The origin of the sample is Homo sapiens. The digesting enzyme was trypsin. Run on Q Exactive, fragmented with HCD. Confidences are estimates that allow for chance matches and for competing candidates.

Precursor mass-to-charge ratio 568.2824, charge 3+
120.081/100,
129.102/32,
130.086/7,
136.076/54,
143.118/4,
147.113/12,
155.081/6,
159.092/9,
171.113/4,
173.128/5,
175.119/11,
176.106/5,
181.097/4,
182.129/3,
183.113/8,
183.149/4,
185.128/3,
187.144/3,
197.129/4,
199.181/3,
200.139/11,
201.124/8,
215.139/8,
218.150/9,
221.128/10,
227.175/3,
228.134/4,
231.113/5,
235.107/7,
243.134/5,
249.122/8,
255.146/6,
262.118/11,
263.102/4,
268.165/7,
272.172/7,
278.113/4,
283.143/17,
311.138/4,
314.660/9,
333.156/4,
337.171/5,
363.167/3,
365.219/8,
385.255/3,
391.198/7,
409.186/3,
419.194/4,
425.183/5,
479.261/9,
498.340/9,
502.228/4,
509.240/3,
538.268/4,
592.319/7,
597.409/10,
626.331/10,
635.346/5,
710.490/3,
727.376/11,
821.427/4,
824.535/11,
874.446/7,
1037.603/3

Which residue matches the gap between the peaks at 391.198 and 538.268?
Between the peaks lies a gap of 147.070, matching phenylalanine (F), for which the residue mass is 147.068.

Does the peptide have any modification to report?
No modification to report.

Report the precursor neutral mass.
Neutral mass = 3 × (m/z − 1.00728) = 1701.825 Da.

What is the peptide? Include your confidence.
FKDFYQFTFNFAK
Match confidence: very strong, 99%

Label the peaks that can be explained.
120.081 Imm-F, 129.102 y1-H2O, 130.086 y1-NH3, 136.076 Imm-Y, 147.113 y1, 183.113 y3(2+), 200.139 y2-H2O, 201.124 y2-NH3, 218.150 y2, 221.128 int(FT-CO), 231.113 int(FT-H2O), 235.107 int(DF-CO), 249.122 int(FT), 262.118 int(FN), 263.102 int(DF), 283.143 int(FY-CO), 311.138 int(FY), 333.156 int(NFA), 363.167 int(TFN), 365.219 y3, 391.198 b3, 409.186 int(FNF), 479.261 y4, 538.268 b4, 626.331 y5, 727.376 y6, 874.446 y7